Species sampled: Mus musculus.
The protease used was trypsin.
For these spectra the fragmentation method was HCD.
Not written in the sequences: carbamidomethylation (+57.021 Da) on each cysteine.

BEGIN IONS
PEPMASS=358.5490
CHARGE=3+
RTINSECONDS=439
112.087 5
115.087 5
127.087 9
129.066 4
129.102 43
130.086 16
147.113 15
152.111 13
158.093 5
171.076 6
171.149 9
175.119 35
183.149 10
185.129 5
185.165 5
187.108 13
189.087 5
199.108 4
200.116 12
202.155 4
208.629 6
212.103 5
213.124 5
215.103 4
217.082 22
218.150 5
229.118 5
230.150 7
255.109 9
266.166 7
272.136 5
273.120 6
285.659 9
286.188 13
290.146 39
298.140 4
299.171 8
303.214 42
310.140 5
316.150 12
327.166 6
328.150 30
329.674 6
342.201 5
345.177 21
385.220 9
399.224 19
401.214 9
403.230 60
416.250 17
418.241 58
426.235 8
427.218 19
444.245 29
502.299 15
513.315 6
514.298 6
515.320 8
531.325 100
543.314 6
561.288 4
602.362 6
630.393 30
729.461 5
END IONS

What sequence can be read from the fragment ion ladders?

The precursor's neutral mass is 1072.625 Da, given m/z 358.5490 and charge 3+.

y series | from C-terminus | start H2O + H+ (19.018):
y1 147.113: +128.095 = K
y2 303.214: +156.101 = R
y3 418.241: +115.027 = D
y4 531.325: +113.084 = L/I
y5 630.393: +99.068 = V
y6 729.461: +99.068 = V
From the final y ion to the full peptide (MH+): 344.17 = an open gap

b-ion ladder, read starting at the N-terminus, from a single proton (1.007):
b2 230.150: +229.143 = a gap that may be K + T (this step gives no order)
b3 345.177: +115.027 = D
b4 444.245: +99.068 = V
b5 543.314: +99.069 = V

That gives (229.143 Da)DVVLDRK; these steps do not settle the rest. L is written for L/I.

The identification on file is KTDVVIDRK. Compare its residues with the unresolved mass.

KT accounts for the 229.143 gap (calc. 229.143).
Its calculated mass is 1072.624 Da, and the precursor gives 1072.625.

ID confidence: 0.99
Fragment matches: 147.11 -> y1, 303.21 -> y2, 152.11 -> y2++, 418.24 -> y3, 531.33 -> y4, 266.17 -> y4++, 630.39 -> y5, 729.46 -> y6, 230.15 -> b2, 345.18 -> b3, 444.25 -> b4, 543.31 -> b5, 129.10 -> y1-H2O, 130.09 -> y1-NH3, 286.19 -> y2-NH3, 401.21 -> y3-NH3, 513.32 -> y4-H2O, 514.30 -> y4-NH3, 213.12 -> b2-NH3, 327.17 -> b3-H2O, 328.15 -> b3-NH3, 426.24 -> b4-H2O, 427.22 -> b4-NH3, 202.16 -> a2, 416.25 -> a4, 515.32 -> a5, 187.11 -> int. DV-CO, 189.09 -> int. TD-CO, 215.10 -> int. DV, 217.08 -> int. TD, 229.12 -> int. ID, 272.14 -> int. DR, 298.14 -> int. TDV-H2O, 316.15 -> int. TDV, 385.22 -> int. IDR, 112.09 -> imm. R-NH3